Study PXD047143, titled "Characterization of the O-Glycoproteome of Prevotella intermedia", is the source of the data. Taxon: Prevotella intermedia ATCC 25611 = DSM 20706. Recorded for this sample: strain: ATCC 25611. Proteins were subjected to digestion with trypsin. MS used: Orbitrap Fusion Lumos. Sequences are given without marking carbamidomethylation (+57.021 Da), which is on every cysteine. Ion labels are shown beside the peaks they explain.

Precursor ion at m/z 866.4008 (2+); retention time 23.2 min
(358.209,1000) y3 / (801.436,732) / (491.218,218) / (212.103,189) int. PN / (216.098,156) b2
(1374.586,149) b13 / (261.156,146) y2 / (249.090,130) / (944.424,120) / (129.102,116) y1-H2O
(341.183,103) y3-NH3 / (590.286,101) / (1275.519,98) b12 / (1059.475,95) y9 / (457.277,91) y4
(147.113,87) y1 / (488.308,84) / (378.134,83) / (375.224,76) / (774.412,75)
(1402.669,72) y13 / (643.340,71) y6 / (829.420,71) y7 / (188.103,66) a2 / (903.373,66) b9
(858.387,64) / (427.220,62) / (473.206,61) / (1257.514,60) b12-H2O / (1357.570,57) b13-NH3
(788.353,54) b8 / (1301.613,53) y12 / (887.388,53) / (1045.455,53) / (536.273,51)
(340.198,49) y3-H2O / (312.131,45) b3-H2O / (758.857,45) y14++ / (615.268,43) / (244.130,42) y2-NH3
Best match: NTNTGGKN(deam)DWGEVPNK
Chance of being right: 99%
Molecular formula: C72H110N22O28
Theoretical neutral mass: 1730.7860 Da
Mass error: +0.6 ppm
Explained intensity: 60%
Bonds covered: 11 of 15
Order not shown by the fragments: N1-T2, G5-K7, G11-E12